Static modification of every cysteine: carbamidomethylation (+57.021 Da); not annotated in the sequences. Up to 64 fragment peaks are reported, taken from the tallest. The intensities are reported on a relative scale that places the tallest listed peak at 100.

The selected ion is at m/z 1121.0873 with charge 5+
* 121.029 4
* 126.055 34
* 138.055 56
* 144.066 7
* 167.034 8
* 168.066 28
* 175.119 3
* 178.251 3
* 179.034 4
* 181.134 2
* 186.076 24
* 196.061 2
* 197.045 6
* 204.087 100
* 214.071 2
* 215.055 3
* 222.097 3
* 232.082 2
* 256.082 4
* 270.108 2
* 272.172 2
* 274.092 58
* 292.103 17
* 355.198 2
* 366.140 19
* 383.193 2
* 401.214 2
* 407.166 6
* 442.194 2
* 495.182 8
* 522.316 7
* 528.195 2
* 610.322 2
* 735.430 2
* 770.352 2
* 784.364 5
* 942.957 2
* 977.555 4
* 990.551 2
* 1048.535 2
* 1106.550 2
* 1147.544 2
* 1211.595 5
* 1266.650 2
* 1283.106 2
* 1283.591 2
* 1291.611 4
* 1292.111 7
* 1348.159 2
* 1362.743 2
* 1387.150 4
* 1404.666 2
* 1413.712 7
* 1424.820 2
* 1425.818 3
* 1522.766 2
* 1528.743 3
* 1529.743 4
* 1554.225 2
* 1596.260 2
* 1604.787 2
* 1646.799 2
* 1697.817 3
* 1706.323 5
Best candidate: INGTQICPNDLVAFHDFSSDLENVPHLR plus an N-glycan near 2393 Da; its composition is open
Match probability: 90%
Fragment assignments:
* 121.029 4 (none)
* 126.055 34 (none)
* 138.055 56 (ox HexNAc fragment)
* 144.066 7 (ox HexNAc fragment)
* 167.034 8 (none)
* 168.066 28 (ox HexNAc-2H2O)
* 175.119 3 (y1)
* 178.251 3 (none)
* 179.034 4 (none)
* 181.134 2 (none)
* 186.076 24 (ox HexNAc-H2O)
* 196.061 2 (none)
* 197.045 6 (none)
* 204.087 100 (ox HexNAc)
* 214.071 2 (none)
* 215.055 3 (none)
* 222.097 3 (none)
* 232.082 2 (none)
* 256.082 4 (none)
* 270.108 2 (none)
* 272.172 2 (none)
* 274.092 58 (ox NeuAc-H2O)
* 292.103 17 (ox NeuAc)
* 355.198 2 (none)
* 366.140 19 (ox HexHexNAc)
* 383.193 2 (none)
* 401.214 2 (none)
* 407.166 6 (none)
* 442.194 2 (none)
* 495.182 8 (none)
* 522.316 7 (y4)
* 528.195 2 (ox Hex2HexNAc)
* 610.322 2 (b6-NH3)
* 735.430 2 (y6)
* 770.352 2 (b7-NH3)
* 784.364 5 (none)
* 942.957 2 (none)
* 977.555 4 (y8)
* 990.551 2 (none)
* 1048.535 2 (y18(2+))
* 1106.550 2 (none)
* 1147.544 2 (none)
* 1211.595 5 (y21(2+))
* 1266.650 2 (y11)
* 1283.106 2 (y22-NH3(2+))
* 1283.591 2 (none)
* 1291.611 4 (y22(2+))
* 1292.111 7 (y22(2+) M+1)
* 1348.159 2 (y23(2+))
* 1362.743 2 (none)
* 1387.150 4 (none)
* 1404.666 2 (none)
* 1413.712 7 (y12)
* 1424.820 2 (none)
* 1425.818 3 (none)
* 1522.766 2 (none)
* 1528.743 3 (y13)
* 1529.743 4 (y13 M+1)
* 1554.225 2 (none)
* 1596.260 2 (none)
* 1604.787 2 (Y0(2+))
* 1646.799 2 (none)
* 1697.817 3 (none)
* 1706.323 5 (Y1(2+))

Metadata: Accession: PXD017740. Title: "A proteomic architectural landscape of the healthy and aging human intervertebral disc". Organism of origin: Homo sapiens. Digestion was done with trypsin. Instrument used: Orbitrap Fusion Lumos. Fragmentation used: HCD.